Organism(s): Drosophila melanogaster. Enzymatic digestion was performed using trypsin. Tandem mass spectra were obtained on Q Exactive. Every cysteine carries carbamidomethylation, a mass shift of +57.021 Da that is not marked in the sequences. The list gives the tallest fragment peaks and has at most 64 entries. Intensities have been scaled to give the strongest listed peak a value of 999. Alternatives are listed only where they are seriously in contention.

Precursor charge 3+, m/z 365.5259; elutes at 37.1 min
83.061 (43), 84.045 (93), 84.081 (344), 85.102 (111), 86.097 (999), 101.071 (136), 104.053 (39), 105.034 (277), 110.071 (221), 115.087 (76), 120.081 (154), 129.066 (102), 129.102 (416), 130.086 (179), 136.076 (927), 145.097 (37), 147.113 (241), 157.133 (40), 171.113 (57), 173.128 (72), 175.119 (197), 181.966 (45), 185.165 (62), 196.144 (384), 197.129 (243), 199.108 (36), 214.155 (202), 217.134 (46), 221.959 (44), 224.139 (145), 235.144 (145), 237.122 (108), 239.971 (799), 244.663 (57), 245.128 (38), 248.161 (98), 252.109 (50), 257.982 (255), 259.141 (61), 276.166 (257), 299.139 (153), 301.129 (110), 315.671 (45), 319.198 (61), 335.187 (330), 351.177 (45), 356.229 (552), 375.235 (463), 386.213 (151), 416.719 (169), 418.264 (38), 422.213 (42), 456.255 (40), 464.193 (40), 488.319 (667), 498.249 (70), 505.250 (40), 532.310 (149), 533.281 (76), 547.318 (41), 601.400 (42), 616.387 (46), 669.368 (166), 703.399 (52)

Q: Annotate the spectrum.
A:
m/z 147.113: y1+
m/z 248.161: y2+
m/z 319.198: y3+
m/z 418.264: y4+
m/z 532.310: y5+
m/z 669.368: y6+
m/z 335.187: y6++
m/z 416.719: y7++
m/z 498.249: y8++
m/z 129.102: y1-H2O+
m/z 130.086: y1-NH3+
m/z 245.128: b2-H2O+
m/z 235.144: a2+
m/z 351.177: int. HNV
m/z 422.213: int. HNVA
m/z 464.193: int. YYH
m/z 84.081: immonium K-NH3
m/z 110.071: immonium H
m/z 136.076: immonium Y

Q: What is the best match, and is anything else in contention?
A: VYYHNVATK 99%

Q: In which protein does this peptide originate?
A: LD24714p (Prp40, Q9VQK5), residues 107 to 115.

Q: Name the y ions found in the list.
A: y1, y2, y3, y4, y5, y6, y7 and y8.

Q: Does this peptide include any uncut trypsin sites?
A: No site was missed.